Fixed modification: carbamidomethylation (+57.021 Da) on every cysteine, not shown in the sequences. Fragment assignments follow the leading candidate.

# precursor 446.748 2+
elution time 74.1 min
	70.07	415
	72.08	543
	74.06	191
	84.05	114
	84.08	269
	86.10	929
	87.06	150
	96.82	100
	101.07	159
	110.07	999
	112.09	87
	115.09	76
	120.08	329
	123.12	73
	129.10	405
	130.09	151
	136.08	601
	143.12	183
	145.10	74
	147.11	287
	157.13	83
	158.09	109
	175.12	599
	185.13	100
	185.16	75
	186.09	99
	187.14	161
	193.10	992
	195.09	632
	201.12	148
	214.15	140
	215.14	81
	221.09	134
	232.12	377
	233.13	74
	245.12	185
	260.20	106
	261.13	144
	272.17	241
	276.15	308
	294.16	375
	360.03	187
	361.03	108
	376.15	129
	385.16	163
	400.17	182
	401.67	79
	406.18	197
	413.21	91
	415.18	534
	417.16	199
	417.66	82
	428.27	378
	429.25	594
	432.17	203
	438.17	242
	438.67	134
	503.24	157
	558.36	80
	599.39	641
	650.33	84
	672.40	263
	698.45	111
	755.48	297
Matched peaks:
y1	147.11
y2	260.20
y5	558.36
y6	672.40
b2	221.09
b4	406.18
y1-H2O	129.10
y1-NH3	130.09
a2	193.10
internal-NANI	413.21
Imm-K-NH3	84.08
Imm-L/I	86.10
Imm-N	87.06
Imm-Y	136.08
Sequence: GYNANIIK
Estimated confidence: 70%
Next best: none in contention
Precursor neutral mass: 891.481 Da

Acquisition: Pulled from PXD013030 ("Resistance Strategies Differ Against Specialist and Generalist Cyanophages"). Experimental condition: organism: Synechococcus; treatment: uninfected. Enzymatic digestion was performed using trypsin. Instrument = Q Exactive; fragmentation = HCD.